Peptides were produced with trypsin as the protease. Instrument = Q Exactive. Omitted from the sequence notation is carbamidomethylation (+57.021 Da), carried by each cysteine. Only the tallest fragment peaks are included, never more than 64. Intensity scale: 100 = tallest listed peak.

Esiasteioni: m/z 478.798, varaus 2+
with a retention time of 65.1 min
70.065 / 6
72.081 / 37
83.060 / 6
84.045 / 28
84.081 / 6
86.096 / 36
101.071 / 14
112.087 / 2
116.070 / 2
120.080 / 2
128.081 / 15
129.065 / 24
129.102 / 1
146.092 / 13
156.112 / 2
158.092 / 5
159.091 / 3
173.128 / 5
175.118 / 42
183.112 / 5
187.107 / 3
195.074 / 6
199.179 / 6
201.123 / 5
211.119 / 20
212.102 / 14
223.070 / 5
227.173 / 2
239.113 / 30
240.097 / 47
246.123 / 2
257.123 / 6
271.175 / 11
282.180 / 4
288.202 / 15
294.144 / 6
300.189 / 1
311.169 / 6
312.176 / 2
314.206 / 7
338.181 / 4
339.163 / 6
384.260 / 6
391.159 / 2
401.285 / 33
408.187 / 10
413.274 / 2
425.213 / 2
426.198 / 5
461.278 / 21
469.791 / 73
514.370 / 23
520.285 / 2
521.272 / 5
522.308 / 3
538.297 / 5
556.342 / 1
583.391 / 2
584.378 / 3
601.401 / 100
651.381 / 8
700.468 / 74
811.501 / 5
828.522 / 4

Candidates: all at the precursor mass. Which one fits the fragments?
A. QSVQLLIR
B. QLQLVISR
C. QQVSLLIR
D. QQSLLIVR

C
Matching the b and y ions to the spectrum gives 5 for A, 2 for B, 8 for C and 4 for D.

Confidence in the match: 0.99
Assignments: V immonium (72.081) | Q-NH3 immonium (84.045) | L/I immonium (86.096) | a1 (101.071) | R-NH3 immonium (112.087) | y1-NH3 (158.092) | SL-CO internal (173.128) | y1 (175.118) | SL-H2O internal (183.112) | VS internal (187.107) | LL-CO internal (199.179) | SL internal (201.123) | LL internal (227.173) | b2-H2O (239.113) | b2-NH3 (240.097) | b2 (257.123) | y2-NH3 (271.175) | VSL-H2O internal (282.180) | y2 (288.202) | VSL internal (300.189) | SLL internal (314.206) | b3-H2O (338.181) | b3-NH3 (339.163) | y3-NH3 (384.260) | y3 (401.285) | VSLL internal (413.274) | b4-H2O (425.213) | b4-NH3 (426.198) | p-H2O^2 (469.791) | y4 (514.370) | b5-H2O (538.297) | y5-H2O (583.391) | y5-NH3 (584.378) | y5 (601.401) | b6-H2O (651.381) | y6 (700.468) | y7-NH3 (811.501) | y7 (828.522)